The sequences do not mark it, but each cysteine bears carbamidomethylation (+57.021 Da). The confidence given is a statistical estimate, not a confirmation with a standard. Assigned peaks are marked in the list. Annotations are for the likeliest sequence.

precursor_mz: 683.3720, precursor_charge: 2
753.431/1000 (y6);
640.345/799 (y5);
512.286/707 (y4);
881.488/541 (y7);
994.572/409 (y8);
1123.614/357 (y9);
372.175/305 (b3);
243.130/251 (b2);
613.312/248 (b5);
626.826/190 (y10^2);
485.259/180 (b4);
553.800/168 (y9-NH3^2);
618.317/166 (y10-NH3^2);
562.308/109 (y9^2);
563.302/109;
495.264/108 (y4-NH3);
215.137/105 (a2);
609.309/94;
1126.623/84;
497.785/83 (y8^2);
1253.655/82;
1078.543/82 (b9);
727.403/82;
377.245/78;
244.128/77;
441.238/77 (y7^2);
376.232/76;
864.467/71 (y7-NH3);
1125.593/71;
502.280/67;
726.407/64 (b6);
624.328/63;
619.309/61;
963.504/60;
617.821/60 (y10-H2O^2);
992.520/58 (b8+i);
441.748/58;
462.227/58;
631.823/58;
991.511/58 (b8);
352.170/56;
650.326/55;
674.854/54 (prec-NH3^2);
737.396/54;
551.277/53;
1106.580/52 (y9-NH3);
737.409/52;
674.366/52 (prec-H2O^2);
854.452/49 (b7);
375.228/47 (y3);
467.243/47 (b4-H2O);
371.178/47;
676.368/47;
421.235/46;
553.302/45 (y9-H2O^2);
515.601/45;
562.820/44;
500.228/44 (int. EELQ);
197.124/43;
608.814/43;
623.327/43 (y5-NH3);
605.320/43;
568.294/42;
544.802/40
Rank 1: LEELQLQHSLR, 0.99
Chemical formula: C59H100N18O19
Calculated monoisotopic mass: 1364.7412 Da
Matched intensity: 78%
Cleavages seen: 9 of 10
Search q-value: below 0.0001
Residues the ladder does not order: L10-R11

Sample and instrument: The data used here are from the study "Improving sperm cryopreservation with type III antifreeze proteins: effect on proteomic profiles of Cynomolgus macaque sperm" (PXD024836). Sample details: organism: Macaca fascicularis; material: sperm. Proteins were cut into peptides with trypsin. The instrument in this experiment was timsTOF Pro.